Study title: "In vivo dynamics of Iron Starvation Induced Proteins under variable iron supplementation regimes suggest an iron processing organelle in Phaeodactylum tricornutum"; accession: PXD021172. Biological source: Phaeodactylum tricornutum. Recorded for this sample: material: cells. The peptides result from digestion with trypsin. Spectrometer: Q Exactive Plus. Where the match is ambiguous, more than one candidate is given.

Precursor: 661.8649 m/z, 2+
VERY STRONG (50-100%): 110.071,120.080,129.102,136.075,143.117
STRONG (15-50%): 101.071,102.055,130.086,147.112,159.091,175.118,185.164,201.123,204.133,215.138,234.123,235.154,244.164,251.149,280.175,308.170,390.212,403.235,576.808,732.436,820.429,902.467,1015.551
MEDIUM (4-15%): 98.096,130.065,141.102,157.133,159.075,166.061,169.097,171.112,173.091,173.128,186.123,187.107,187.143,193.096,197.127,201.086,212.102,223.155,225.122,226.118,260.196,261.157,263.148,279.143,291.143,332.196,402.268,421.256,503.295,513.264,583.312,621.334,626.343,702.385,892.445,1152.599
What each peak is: 147.112 [y1], 204.133 [y2], 390.212 [y3], 503.295 [y4], 702.385 [y6], 902.467 [y8], 1015.551 [y9], 576.808 [y10++], 171.112 [b1], 308.170 [b2], 421.256 [b3], 621.334 [b5], 820.429 [b7], 129.102 [y1-H2O], 130.086 [y1-NH3], 186.123 [y2-H2O], 187.107 [y2-NH3], 143.117 [a1], 280.175 [a2], 173.091 [int(AE-CO)], 201.086 [int(AE)], 223.155 [int(HL-CO)], 251.149 [int(HL)], 101.071 [Q immonium], 102.055 [E immonium], 110.071 [H immonium], 159.091 [W immonium]
Best hit: (cam)-IHLAEAQLWGK (confidence 85%)
Modifications: carbamidomethylation on the N-terminus; Calculated mass: 1321.7143 Da; Share of listed intensity explained: 55%; Stretches of unproven order: A4-E5, A6-Q7